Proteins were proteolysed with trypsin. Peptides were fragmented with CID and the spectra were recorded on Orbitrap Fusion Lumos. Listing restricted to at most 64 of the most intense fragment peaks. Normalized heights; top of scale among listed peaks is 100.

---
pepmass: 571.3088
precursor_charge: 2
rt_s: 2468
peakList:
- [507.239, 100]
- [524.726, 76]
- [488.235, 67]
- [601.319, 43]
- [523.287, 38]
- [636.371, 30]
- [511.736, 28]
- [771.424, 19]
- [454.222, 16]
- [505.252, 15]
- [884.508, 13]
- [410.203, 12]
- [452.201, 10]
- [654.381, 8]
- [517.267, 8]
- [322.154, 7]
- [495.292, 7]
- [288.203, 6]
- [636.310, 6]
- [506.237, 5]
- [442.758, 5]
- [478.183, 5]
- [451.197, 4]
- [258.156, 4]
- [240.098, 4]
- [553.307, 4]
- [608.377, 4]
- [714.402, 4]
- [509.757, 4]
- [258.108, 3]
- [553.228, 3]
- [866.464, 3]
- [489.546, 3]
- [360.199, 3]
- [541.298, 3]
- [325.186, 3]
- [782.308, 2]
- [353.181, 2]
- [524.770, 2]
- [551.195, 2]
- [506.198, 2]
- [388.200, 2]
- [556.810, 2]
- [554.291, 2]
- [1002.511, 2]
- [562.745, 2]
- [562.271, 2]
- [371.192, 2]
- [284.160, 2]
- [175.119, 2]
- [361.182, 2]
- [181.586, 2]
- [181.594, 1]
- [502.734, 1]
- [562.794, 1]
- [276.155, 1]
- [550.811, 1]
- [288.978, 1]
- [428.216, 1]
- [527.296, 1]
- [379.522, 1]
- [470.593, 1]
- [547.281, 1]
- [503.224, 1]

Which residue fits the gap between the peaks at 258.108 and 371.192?
The residue mass of leucine or isoleucine (L/I) is 113.084, which matches the gap of 113.084.

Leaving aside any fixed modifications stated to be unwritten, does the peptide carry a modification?
Negative.

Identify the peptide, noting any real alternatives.
EQIGLIPDEK - 0.99

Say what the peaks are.
* 276.155 = y2
* 488.235 = y4
* 601.319 = y5
* 714.402 = y6
* 771.424 = y7
* 884.508 = y8
* 442.758 = y8^2+
* 258.108 = b2
* 371.192 = b3
* 428.216 = b4
* 541.298 = b5
* 654.381 = b6
* 866.464 = b8
* 240.098 = b2-H2O
* 353.181 = b3-H2O
* 410.203 = b4-H2O
* 523.287 = b5-H2O
* 636.371 = b6-H2O
* 562.794 = precursor-NH3^2+

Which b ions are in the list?
b2, b3, b4, b5, b6 and b8.

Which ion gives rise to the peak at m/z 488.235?
It is y4 at m/z 488.235: the last 4 residues (PDEK), charge 1+.

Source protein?
Uncharacterized protein (NVIE_004540, A0A060HGB8, Nitrososphaera viennensis), residues 70 to 79.

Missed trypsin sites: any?
Missed cleavages: none.